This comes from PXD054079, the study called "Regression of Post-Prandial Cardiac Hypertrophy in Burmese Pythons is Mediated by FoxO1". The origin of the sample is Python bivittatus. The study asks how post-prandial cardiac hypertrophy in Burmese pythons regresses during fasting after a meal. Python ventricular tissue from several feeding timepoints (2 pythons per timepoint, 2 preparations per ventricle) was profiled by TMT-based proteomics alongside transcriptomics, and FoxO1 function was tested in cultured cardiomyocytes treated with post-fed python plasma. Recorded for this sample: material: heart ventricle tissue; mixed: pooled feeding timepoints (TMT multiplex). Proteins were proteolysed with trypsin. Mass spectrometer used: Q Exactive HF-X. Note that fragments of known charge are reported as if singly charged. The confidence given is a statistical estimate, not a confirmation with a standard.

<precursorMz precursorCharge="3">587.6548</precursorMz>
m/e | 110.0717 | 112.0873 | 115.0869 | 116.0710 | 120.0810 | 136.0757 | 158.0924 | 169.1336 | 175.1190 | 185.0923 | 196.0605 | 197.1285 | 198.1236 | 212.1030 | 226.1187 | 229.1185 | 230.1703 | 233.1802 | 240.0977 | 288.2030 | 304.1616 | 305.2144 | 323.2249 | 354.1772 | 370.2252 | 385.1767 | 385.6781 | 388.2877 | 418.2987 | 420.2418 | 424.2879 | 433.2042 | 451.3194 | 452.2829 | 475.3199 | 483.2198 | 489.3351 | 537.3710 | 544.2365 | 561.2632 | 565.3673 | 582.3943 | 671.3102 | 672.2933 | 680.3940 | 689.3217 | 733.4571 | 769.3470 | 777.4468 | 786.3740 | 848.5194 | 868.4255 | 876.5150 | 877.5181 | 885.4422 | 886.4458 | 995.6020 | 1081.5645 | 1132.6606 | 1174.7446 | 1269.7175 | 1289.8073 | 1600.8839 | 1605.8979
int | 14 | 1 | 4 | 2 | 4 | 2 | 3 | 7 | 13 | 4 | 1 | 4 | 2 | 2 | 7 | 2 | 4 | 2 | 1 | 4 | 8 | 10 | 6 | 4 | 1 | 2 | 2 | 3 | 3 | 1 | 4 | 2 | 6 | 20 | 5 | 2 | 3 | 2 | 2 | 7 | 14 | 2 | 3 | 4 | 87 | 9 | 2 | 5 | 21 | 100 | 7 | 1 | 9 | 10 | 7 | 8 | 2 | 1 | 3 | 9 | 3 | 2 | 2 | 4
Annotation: 175.1190 -> y1+ +R; 304.1616 -> y2+ +E; 433.2042 -> y3+ +E; 561.2632 -> y4+ +Q; 689.3217 -> y5+ +Q; 786.3740 -> y6+ +P; 885.4422 -> y7+ +V; 1081.5645 -> y9+ +PV; 452.2829 -> b1+ +(tmtpro)-F; 565.3673 -> b2+ +I; 680.3940 -> b3+ +D; 777.4468 -> b4+ +P; 876.5150 -> b5+ +V; 158.0924 -> y1-NH3+; 544.2365 -> y4-NH3+; 671.3102 -> y5-H2O+; 672.2933 -> y5-NH3+; 769.3470 -> y6-NH3+; 385.1767 -> y6-NH3++; 424.2879 -> a1+; 537.3710 -> a2+; 848.5194 -> a5+; 169.1336 -> PV-CO internal; 197.1285 -> PV internal; 198.1236 -> PQ-CO internal; 226.1187 -> PQ internal; 229.1185 -> ID internal; 354.1772 -> PQQ internal; 483.2198 -> PQQE internal; 112.0873 -> imm(R-NH3); 120.0810 -> imm(F); 305.2144 -> cleaved tag
ID: (tmtpro)-FIDPVVPQQEER
Probability: 0.99
Runners-up: none
Modifications: a TMTpro tag on the N-terminus
Monoisotopic mass: 1759.9429 Da
Precursor error: -0.2 ppm
Protein's organism: Python bivittatus